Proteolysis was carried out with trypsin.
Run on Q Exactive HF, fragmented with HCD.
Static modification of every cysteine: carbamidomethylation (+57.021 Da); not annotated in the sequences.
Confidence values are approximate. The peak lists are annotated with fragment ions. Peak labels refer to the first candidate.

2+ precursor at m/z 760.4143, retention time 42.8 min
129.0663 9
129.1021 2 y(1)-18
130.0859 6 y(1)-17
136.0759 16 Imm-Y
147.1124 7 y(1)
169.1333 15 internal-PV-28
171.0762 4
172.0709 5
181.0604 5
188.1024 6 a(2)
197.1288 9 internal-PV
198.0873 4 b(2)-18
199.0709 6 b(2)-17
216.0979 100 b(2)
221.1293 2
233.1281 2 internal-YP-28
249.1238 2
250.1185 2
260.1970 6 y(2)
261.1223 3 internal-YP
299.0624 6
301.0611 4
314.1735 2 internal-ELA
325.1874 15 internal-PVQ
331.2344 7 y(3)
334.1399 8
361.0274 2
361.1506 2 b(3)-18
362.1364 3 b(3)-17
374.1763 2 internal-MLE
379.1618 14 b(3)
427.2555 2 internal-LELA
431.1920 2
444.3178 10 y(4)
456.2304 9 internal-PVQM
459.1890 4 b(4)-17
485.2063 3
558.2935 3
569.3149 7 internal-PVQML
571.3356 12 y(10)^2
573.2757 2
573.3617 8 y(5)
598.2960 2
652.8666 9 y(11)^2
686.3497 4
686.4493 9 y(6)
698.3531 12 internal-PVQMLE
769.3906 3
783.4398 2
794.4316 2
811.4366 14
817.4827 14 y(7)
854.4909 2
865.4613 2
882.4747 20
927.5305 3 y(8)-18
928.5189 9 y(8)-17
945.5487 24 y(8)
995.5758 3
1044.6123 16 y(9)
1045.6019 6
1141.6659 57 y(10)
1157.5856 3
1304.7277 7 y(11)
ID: TNYPVQMLELAIK
Match probability: 99%
Lower-ranked matches: none
Modifications: none
Molecular formula: C69H114N16O20S
Error: +1.6 ppm
Explained intensity: 78%
Backbone bonds with an ion: 11 of 12
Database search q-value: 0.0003
Measured neutral mass: 1518.814 Da
Residues whose order the peaks leave open: T1-N2